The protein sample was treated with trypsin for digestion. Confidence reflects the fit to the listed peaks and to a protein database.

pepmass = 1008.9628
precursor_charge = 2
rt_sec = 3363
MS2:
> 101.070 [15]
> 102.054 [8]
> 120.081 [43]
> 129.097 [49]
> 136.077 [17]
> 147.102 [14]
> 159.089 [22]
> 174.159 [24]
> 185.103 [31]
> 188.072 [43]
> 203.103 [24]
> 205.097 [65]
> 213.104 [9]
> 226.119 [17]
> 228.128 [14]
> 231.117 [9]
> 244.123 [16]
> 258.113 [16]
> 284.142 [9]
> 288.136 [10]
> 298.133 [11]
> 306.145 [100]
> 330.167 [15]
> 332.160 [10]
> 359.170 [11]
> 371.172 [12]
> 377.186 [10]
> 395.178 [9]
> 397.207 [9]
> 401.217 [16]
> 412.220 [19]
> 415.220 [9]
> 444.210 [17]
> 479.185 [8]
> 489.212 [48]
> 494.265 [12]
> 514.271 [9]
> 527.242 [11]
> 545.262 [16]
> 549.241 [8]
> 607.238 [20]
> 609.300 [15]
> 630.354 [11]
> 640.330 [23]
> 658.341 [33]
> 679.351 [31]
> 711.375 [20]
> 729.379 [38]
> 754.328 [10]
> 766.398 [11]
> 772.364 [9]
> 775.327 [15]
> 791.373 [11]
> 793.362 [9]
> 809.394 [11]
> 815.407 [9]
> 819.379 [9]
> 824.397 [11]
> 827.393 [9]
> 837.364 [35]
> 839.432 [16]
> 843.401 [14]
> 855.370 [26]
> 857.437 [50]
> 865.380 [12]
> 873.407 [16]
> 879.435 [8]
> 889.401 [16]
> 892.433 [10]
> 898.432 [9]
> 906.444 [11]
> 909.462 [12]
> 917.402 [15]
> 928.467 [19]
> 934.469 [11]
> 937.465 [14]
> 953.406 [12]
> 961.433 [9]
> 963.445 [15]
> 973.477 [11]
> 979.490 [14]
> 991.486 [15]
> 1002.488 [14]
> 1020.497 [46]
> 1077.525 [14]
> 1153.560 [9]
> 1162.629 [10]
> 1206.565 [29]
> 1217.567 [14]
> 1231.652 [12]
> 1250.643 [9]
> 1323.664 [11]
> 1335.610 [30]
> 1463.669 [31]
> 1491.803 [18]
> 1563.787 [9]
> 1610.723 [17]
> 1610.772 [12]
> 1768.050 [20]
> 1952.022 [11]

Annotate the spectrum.
205.097	y1
306.145	y2
444.210	b4
545.262	b5
658.341	b6
729.379	b7
857.437	b8
1020.497	b9
1077.525	b10
1206.565	b11
1335.610	b12
1463.669	b13
1610.723	b14
288.136	y2-H2O
226.119	b2-H2O
527.242	b5-H2O
640.330	b6-H2O
711.375	b7-H2O
839.432	b8-H2O
1002.488	b9-H2O
359.170	QFT-H2O internal
377.186	QFT internal
415.220	AETL internal
101.070	imm Q
102.054	imm E
120.081	imm F
136.077	imm Y

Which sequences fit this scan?
DKAETLAQYGEEQFTTW
Chance of being right: 99%